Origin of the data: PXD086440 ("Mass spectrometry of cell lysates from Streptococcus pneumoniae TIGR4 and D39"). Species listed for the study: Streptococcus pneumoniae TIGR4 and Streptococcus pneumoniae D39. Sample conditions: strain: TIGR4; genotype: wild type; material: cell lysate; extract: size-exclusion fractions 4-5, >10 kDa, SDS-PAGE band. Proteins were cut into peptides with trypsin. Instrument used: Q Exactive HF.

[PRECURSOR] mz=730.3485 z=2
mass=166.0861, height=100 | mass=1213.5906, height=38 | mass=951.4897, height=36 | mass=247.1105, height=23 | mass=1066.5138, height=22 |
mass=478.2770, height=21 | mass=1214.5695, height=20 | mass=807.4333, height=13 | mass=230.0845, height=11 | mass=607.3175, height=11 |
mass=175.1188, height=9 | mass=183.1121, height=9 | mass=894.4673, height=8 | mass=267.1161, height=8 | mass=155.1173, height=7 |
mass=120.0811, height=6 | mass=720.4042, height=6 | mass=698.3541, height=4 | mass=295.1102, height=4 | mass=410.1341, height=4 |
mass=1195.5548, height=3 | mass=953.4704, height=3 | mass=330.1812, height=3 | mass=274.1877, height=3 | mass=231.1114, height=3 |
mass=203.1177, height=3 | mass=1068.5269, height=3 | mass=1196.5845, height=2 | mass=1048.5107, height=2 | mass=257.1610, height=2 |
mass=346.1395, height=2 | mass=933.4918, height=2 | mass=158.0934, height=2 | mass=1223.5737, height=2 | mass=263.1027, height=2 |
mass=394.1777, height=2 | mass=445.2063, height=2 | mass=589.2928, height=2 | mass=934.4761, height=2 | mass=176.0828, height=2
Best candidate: VM(ox)FDGSSIEGFVR
Reliability: high
PTMs: oxidation on M2
Molecular formula: C64H98N16O21S
Calculated mass: 1458.6813 Da
Explained intensity: 57%
Protein's organism: Streptococcus pneumoniae
Neutral mass: 1458.682 Da
Order not shown by the fragments: V1-M2, G10-F11
What each peak is:
1213.5906 y11
951.4897 y9
247.1105 b2
1066.5138 y10
478.2770 y4
807.4333 y7
607.3175 y5
175.1188 y1
183.1121 b2-64
894.4673 y8
267.1161 M(ox)F-28 internal
120.0811 F immonium
720.4042 y6
295.1102 M(ox)F internal
330.1812 b3-64
274.1877 y2
1048.5107 y10-18
257.1610 y2-17
158.0934 y1-17
263.1027 FD internal
394.1777 b3
445.2063 b4-64